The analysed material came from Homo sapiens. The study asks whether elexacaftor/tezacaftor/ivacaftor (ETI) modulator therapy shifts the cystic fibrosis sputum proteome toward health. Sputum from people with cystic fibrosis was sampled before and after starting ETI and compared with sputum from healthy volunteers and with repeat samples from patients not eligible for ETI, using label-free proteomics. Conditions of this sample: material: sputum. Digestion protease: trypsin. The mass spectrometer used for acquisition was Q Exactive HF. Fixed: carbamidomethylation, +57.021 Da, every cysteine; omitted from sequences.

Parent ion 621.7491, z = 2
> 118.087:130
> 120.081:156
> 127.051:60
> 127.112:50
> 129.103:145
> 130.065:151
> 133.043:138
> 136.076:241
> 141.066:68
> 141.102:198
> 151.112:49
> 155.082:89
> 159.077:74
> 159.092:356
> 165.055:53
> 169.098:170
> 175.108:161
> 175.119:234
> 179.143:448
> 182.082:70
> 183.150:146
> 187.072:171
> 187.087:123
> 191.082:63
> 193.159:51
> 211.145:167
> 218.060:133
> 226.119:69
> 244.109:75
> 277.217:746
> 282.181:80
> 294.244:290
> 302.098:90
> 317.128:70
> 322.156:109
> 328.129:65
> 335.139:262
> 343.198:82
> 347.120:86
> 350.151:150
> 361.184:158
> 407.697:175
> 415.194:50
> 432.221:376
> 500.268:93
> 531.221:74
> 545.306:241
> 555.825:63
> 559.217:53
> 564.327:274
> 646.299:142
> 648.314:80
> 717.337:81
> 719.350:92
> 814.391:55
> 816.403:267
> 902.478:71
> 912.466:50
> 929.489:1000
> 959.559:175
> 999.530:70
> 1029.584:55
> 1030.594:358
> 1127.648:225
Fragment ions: 159.09 = immonium W; 335.14 = y_3; 136.08 = immonium Y; 187.07 = b_2; 175.11 = y_2; 133.04 = immonium C(cam); 118.09 = y_1; 531.22 = a_5; 159.08 = a_2; 317.13 = y_3-H2O; 559.22 = b_5
Top hit: ADEGWYWCGV
Assignment confidence: leaning
Measured neutral mass: 1241.484 Da